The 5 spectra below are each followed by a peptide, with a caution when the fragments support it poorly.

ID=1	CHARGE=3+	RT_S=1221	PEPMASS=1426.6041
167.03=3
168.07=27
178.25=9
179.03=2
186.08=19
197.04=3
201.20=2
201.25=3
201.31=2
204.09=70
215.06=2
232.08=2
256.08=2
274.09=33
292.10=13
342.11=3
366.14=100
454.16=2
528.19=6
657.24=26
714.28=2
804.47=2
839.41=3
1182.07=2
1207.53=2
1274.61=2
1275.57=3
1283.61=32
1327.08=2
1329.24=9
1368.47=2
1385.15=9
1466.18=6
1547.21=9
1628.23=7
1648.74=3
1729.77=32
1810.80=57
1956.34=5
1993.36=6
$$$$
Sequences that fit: no reliable match

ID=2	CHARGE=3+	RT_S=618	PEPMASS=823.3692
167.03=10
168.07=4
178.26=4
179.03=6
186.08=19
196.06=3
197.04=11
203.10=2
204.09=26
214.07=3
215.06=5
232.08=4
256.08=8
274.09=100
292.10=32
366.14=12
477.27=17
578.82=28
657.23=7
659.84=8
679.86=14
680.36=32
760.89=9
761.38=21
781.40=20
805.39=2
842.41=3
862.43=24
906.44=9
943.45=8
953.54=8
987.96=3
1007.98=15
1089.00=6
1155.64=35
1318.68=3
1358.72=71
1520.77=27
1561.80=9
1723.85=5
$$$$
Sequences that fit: unidentified

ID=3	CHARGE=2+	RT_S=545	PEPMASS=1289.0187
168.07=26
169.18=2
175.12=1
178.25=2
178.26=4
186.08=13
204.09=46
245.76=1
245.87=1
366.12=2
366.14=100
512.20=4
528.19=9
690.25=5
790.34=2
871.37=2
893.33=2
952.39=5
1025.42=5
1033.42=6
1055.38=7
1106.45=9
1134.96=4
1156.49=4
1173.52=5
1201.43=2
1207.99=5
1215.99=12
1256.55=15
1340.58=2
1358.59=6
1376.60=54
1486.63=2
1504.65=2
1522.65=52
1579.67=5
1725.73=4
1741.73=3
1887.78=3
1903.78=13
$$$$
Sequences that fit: no reliable match

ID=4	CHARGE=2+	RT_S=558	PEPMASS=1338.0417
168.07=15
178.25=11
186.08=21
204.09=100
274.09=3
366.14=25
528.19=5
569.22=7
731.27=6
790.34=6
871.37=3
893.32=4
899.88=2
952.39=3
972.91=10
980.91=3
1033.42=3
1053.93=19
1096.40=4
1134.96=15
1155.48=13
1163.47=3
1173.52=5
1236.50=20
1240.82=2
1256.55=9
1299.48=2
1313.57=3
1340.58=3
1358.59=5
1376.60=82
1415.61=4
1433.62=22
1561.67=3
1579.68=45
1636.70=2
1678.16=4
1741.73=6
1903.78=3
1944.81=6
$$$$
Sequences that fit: none found

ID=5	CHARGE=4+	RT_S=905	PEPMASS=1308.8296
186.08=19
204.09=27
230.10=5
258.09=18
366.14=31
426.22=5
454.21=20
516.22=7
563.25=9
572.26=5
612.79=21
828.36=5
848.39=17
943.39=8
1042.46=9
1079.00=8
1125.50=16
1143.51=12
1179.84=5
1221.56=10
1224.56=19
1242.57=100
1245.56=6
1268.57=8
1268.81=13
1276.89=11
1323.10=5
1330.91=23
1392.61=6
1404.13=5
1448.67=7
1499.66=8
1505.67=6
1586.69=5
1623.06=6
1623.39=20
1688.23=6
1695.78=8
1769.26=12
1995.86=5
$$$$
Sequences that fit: unidentified

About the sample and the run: The sample comes from Homo sapiens. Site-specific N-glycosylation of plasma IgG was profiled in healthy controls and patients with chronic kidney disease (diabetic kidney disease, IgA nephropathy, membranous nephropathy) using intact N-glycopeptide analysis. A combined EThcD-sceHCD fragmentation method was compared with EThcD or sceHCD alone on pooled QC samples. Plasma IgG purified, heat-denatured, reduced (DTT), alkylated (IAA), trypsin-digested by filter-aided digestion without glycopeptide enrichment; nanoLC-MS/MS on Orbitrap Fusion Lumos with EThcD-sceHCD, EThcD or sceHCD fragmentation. Digestion enzyme: trypsin. Acquisition details: instrument Orbitrap Fusion Lumos, fragmentation HCD.